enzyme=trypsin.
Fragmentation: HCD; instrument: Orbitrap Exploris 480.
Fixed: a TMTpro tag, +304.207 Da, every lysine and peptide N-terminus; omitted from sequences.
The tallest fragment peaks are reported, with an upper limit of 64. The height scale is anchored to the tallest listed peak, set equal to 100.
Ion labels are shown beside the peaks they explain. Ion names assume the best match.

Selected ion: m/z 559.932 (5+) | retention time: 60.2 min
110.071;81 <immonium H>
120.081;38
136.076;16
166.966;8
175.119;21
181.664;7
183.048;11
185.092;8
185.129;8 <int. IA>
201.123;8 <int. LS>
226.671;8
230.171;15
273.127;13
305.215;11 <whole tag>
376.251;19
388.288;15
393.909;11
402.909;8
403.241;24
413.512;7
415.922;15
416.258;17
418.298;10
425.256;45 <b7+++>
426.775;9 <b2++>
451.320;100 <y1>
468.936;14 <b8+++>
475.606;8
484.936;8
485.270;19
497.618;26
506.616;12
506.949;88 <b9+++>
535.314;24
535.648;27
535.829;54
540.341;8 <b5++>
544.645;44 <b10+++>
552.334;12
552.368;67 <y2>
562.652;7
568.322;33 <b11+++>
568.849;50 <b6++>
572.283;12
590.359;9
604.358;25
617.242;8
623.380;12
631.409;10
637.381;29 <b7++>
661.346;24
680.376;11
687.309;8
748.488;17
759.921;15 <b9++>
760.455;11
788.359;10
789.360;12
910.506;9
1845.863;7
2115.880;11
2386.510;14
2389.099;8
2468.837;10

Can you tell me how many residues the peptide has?
Length: 18 residues.

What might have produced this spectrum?
KN[+0.9840]GGLGHMNIALLSDLTK (98%)